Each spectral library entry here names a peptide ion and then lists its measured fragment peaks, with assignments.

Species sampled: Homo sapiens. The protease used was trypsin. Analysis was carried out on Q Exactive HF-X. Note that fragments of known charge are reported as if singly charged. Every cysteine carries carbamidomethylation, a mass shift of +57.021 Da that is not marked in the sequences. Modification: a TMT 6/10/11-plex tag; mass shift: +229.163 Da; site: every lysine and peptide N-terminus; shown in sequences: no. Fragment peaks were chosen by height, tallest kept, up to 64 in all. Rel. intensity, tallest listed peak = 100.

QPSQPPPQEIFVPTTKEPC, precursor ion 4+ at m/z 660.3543
101.071 7 Imm-Q
102.055 3 Imm-E
110.071 10
120.081 43 Imm-F
133.043 3 Imm-C(cam)
136.076 5
171.113 4 internal-PT-CO
175.119 4
179.048 23 y1
181.097 6 internal-PT-H2O
195.113 3 internal-PP
199.108 4 internal-PT
210.025 6
226.118 8 internal-QP
230.170 37 cleaved tag
276.101 50 y2
301.207 4
309.192 4
323.172 5 internal-QPP
330.233 5 a1
355.161 14 internal-PQE
358.228 40 b1
376.275 16
414.291 4
420.224 12 internal-QPPP
452.213 15 internal-PPQE
468.245 5 internal-PQEI
473.291 6
487.308 6 internal-KE
521.271 3
524.303 25 b3-H2O
529.319 4
542.316 22 b3
549.267 33 internal-PPPQE
559.340 5
565.298 6 internal-PPQEI
570.347 4 internal-TKE-H2O
588.355 7 internal-TKE
629.418 3
634.356 5
642.378 20 a4
652.362 16 b4-H2O
657.413 14 internal-PTTK
662.351 11 internal-PPPQEI
670.372 100 b4
712.367 5 internal-PPQEIF
758.462 11
762.402 6 y4
767.425 8 b5
767.432 6
786.457 29 internal-PTTKE
809.420 9
831.405 12
863.450 7 y5
902.442 4
903.442 8
964.497 5 y6
978.471 5
1043.538 9 y7-H2O
1061.550 34 y7
1089.595 3 b8
1218.632 17 b9
1980.191 10
2641.638 19
Assignment confidence: 0.99

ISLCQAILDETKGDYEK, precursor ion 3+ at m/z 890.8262
101.071 1 Imm-Q
110.071 5
120.081 3
133.043 2 Imm-C(cam)
136.076 4 Imm-Y
158.136 1
159.092 1
159.133 1
173.149 3
175.119 3
176.160 4
186.153 1
188.160 2
230.170 40 cleaved tag
248.181 2
289.097 1
315.259 7 a1
329.239 2
343.254 8 b1
376.276 12 y1
377.239 1
430.287 7 b2
505.297 7
519.811 2
541.392 3
543.371 3 b3
576.372 2
604.366 11
649.379 3
667.397 1
668.382 11 y3
675.405 1 a4
703.403 3 b4
746.456 1
762.450 2
790.445 8
803.466 2 a5
806.479 3
831.461 4 b5
840.431 4 y5
847.471 2
859.466 3
863.501 3
902.497 6 b6
1015.582 4 b7
1197.690 2 y6
1243.691 5 b9
1298.737 5 y7
1409.776 1 y8-H2O
1427.779 11 y8
1542.805 3 y9
1623.847 2
1655.890 4 y10
1840.013 3 y12
2003.088 6 b14
2128.097 2 y14
2295.193 2 b16
2328.217 5 y16
2441.289 2
2497.317 7
2512.337 16
2515.340 18
2653.457 7
2670.464 100 p
Assignment confidence: 0.99

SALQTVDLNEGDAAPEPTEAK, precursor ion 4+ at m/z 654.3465
110.071 7
136.076 3
175.119 7
199.108 5
201.123 2
213.087 3
227.102 4
230.170 30 cleaved tag
244.093 3
248.180 4
301.243 3
329.238 5
373.117 3
376.275 14 y1
387.731 4 y5 2+
442.322 2
447.312 8 y2
473.329 3 a3
489.269 2
489.360 3
501.324 6 b3
576.356 5 y3
590.407 4
628.386 4
629.381 8 b4
645.429 3
656.338 3
677.403 4 y4
712.419 5 b5-H2O
730.430 6 b5
756.443 2 y5-H2O
774.456 8 y5
775.469 5
944.525 8 b7
972.606 3
999.598 6
1000.551 3 y7
1064.600 20
1151.531 5
1151.653 7
1212.681 5
1231.816 6
1272.828 4
1276.679 5
1290.840 4
1307.657 19
1313.784 8
1334.783 6
1344.709 5
1346.840 3
1372.711 4
1436.710 8
1457.799 3
1506.873 4
1521.794 3
1549.794 4
1607.919 12
1633.932 4
1721.005 2
1733.000 3
1805.038 31
1896.986 4
1945.145 6
1961.162 100
Assignment confidence: 0.99

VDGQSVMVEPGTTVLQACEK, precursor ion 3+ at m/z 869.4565
101.071 4 Imm-Q
104.053 14 Imm-M
110.071 7
155.081 15 internal-PG
173.149 5
185.092 6
201.123 6 internal-TV
203.121 7 internal-VM-CO
210.025 6
213.797 4
224.103 6
229.118 5 internal-VE
230.170 59 cleaved tag
231.116 6 internal-VM
238.118 16 internal-PGT-H2O
242.150 7 internal-LQ
256.129 15 internal-PGT
284.159 5
295.140 9
315.259 10
321.156 32
329.238 8 b1
339.166 34
343.254 24
357.177 9 internal-PGTT
376.275 41 y1
428.250 6
432.187 6
438.234 12
444.265 23 b2
450.198 6
456.245 7 internal-PGTTV
501.287 5 b3
505.316 42 y2
549.359 5
577.354 36
629.345 18 b4
665.348 55 y3
688.381 4 a5
698.366 39 b5-H2O
712.422 10
716.377 34 b5
736.386 68 y4
740.418 26
787.450 12 a6
797.435 37 b6-H2O
815.446 79 b6
841.465 11
846.432 11 y5-H2O
847.419 15 y5-NH3
864.444 42 y5
918.492 7 a7
942.492 5
946.486 88 b7
977.528 53 y6
1017.559 6 a8
1045.554 52 b8
1076.596 11 y7
1146.601 7 a9
1174.597 100 b9
1177.645 7 y8
1432.765 20 y11
1737.910 25
2589.460 4
Assignment confidence: 0.99

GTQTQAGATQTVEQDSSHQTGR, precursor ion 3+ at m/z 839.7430
101.071 30 Imm-Q
110.071 16 Imm-H
119.081 14
159.076 11 internal-TG
173.128 12 internal-TV-CO
175.119 11 y1
181.108 10
185.092 8
192.077 13
195.076 12
200.103 12 internal-QA
201.123 10 internal-TV
209.103 57
212.103 39 internal-TQ-H2O
213.087 13
228.098 9
230.113 57 internal-TQ
232.140 16 y2
266.125 10 internal-HQ
283.141 17 internal-TQA-H2O
301.150 11 internal-TQA
313.150 20 internal-TQT-H2O
331.161 11 internal-TQT
333.188 32 y3
337.162 32
340.161 12
394.169 9
411.198 8
412.181 8
438.210 9
461.246 31 y4
516.298 15 b3
598.306 29 y5
599.335 13 b4-H2O
617.346 21 b4
624.273 18
685.337 17 y6
707.310 21
725.321 19
727.394 14 b5-H2O
745.404 34 b5
772.369 73 y7
806.379 18
816.442 37 b6
824.390 15
873.463 45 b7
887.397 44 y8
907.426 10
944.500 31 b8
998.430 22 y9-NH3
1015.455 52 y9
1027.537 9 b9-H2O
1045.549 16 b9
1126.484 30 y10-H2O
1144.497 100 y10
1226.546 8 y11-NH3
1243.565 51 y11
1256.641 12 b11-H2O
1344.613 53 y12
1455.649 18 y13-NH3
1472.671 15 y13
1573.718 16 y14
1678.861 9
1701.779 11 y16
Assignment confidence: 0.99